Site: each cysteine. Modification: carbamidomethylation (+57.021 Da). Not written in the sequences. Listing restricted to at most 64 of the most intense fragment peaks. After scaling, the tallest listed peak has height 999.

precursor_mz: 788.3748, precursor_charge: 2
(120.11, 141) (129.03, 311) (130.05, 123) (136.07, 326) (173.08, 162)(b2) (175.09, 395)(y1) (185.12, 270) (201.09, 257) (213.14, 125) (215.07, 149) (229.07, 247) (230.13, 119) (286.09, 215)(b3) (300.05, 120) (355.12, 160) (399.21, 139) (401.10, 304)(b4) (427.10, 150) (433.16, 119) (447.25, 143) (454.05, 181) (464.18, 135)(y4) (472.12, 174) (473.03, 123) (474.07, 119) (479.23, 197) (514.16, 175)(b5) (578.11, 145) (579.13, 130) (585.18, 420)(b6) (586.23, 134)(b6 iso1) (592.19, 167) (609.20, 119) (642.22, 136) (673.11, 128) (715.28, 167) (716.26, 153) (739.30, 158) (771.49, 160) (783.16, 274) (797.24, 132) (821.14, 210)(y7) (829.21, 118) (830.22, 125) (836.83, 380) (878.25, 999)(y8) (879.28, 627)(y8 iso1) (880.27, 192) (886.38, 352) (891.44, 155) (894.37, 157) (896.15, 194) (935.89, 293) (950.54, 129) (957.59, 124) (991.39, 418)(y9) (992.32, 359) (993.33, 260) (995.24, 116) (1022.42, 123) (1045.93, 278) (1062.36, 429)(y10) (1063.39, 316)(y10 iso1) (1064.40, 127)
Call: GDLDLAIGNNESAMR
Match confidence: 0.99
Alternative assignments: none
Modified residues: none | Calculated monoisotopic mass: 1574.7359 Da | Precursor mass error: -0.5 ppm | Share of listed intensity explained: 35% | Source protein: Integrator complex subunit 8 (IntS8, A1ZAK1) | Location: 849-863 | Protein's organism: Drosophila melanogaster | Measured neutral mass: 1574.735 Da

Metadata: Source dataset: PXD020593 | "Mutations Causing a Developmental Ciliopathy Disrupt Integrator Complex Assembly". Species in the dataset: Drosophila melanogaster and Homo sapiens. Nuclear extracts, anti-FLAG agarose immunoprecipitation, S-Trap digestion with trypsin; nanoLC-MS/MS on C18 PepMap column, Orbitrap Fusion, positive mode top-speed DDA with ion-trap CID MS/MS, label free. The sample: strain: S2. The proteins had been digested by trypsin. Spectra were acquired on Orbitrap Fusion. Fragment masses are of low resolution, good to about 0.5 m/z.